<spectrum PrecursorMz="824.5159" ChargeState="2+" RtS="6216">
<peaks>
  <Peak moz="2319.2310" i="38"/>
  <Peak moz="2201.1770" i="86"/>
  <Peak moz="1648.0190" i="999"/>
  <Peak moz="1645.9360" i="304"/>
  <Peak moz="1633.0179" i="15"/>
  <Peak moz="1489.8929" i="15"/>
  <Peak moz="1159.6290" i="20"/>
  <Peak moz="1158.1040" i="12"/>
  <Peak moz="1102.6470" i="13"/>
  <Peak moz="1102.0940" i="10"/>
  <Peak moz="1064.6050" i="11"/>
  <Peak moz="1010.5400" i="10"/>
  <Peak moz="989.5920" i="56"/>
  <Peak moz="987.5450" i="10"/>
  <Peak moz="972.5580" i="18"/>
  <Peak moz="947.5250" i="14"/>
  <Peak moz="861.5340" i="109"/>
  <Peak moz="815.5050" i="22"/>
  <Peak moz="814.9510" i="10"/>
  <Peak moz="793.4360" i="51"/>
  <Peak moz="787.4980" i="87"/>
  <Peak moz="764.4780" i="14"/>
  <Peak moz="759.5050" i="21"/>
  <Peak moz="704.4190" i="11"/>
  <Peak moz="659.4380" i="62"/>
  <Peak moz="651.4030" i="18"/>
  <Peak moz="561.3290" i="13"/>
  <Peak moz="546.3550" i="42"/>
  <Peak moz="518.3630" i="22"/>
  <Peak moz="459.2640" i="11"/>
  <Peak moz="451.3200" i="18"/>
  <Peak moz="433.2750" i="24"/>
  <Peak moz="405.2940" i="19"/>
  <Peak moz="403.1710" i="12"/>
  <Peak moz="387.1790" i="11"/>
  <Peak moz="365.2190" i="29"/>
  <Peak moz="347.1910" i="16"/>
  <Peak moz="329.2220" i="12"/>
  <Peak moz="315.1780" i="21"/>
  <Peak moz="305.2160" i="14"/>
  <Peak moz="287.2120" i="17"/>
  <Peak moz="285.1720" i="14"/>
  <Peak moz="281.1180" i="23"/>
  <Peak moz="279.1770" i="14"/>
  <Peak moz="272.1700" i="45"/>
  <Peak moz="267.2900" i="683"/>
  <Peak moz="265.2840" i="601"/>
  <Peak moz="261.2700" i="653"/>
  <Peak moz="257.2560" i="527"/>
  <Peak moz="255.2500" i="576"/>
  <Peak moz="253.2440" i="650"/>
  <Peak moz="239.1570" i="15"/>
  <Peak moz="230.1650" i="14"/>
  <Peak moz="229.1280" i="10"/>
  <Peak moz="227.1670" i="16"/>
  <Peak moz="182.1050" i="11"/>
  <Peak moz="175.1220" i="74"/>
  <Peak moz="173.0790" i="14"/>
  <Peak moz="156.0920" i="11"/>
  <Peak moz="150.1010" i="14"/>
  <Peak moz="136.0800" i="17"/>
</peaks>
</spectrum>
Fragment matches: 451.3200 [y1]; 651.4030 [y3]; 764.4780 [y4]; 861.5340 [y5]; 989.5920 [y6]; 433.2750 [b1]; 546.3550 [b2]; 659.4380 [b3]; 787.4980 [b4]; 972.5580 [y6-NH3]; 518.3630 [a2]; 759.5050 [a4]; 815.5050 [precursor-H2O++]; 1648.0190 [precursor]; 305.2160 [cleaved tag]
Assignment: [TMTpro]-QLIQPIAEK[TMTpro]
Conf.: 90%
Modifications: a TMTpro tag on the N-terminus and a TMTpro tag on K9; Molecular formula: C63[13C]14H132N14[15N]4O20; Calculated monoisotopic mass: 1647.0216 Da; Precursor error: -2.7 ppm; Bonds covered: 7 of 8; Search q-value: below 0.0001; Observed mass: 1647.017 Da; Residues the ladder does not order: A7-E8

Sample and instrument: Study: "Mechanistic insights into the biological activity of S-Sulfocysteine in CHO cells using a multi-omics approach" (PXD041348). The sample was sourced from Cricetulus griseus. Conditions of this sample: run type: fraction series; strain: CHO-K1 GS; material: cells; extract: tryptic peptides, high pH reversed-phase fraction; fraction: fraction 3. The peptides come from proteins digested with trypsin. These spectra were measured on timsTOF Pro.